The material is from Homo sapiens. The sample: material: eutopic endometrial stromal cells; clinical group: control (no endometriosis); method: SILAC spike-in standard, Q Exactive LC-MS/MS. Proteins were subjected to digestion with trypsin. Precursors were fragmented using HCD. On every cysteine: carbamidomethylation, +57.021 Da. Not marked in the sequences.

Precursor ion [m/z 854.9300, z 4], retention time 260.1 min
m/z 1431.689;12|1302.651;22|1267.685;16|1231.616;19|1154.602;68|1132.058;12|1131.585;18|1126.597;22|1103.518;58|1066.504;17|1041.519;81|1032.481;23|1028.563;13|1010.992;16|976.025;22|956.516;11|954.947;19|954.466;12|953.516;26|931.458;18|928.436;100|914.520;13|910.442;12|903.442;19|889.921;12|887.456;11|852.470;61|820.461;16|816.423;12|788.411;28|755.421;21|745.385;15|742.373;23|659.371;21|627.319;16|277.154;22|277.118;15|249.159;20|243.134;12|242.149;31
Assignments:
| m/z | ion |
|---|---|
| 659.371 | y(5) |
| 788.411 | y(6) |
| 903.442 | y(7) |
| 1032.481 | y(8) |
| 1103.518 | y(9) |
| 1231.616 | y(10) |
| 1302.651 | y(11) |
| 1431.689 | y(12) |
| 889.921 | y(15)^2 |
| 1010.992 | y(17)^2 |
| 1132.058 | y(19)^2 |
| 742.373 | b(6) |
| 928.436 | b(8) |
| 1041.519 | b(9) |
| 1154.602 | b(10) |
| 1267.685 | b(11) |
| 1066.504 | y(18)-H2O^2 |
| 243.134 | internal-LE |
| 277.118 | internal-FE |
Top hit: LRDLEDADLLIQ[+0.9840]LEAFEEAKAEDEEELLR
Estimated probability: 0.75
Alternatives: LRDLEDADLLIQLEAFEEAKAEDEEELLR selected as M+1 [0.25]
Either deamidation, or the instrument picked a heavier isotope.
Protein's organism: Homo sapiens
Precursor neutral mass: 3415.691 Da